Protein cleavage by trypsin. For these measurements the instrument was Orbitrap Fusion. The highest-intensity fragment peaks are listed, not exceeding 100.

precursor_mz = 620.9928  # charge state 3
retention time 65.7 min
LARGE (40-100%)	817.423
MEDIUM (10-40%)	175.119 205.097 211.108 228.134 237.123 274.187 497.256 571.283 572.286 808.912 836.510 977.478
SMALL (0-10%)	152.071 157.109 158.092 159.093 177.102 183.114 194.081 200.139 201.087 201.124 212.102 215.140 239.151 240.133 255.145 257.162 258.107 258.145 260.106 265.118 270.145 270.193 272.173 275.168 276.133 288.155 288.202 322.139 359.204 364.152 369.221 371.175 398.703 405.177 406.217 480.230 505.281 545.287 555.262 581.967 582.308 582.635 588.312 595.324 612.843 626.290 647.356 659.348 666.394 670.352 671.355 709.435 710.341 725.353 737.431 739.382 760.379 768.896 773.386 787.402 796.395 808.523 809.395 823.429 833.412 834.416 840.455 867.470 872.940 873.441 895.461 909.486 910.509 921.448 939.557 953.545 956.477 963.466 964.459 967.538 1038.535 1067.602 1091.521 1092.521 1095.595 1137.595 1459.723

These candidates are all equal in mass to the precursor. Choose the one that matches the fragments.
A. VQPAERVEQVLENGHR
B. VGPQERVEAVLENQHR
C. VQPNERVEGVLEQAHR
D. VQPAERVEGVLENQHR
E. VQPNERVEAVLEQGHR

E fits best.

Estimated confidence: 0.99
Fragment matches: 157.11 y1-18 | 158.09 y1-17 | 175.12 y1 | 200.14 a2 | 211.11 b2-17 | 228.13 b2 | 480.23 y4-17 | 497.26 y4 | 545.29 y14(3+) | 626.29 y5 | 647.36 y11(2+) | 725.35 internal PNERVE | 739.38 y6 | 760.38 y13-17(2+) | 768.90 y13(2+) | 808.91 y14-17(2+) | 817.42 y14(2+) | 823.43 b7 | 872.94 y15-17(2+) | 873.44 y15-17(2+) M+1 | 909.49 y8 | 1038.54 y9 | 1137.60 y10
Probable second peptide in the scan: RIPEGLAVMQK/2 at m/z 621.35, with 270.19 b2 | 275.17 y2 | 505.28 y4 | 666.39 b6 | 737.43 b7 | 967.54 b9 | 1095.60 b10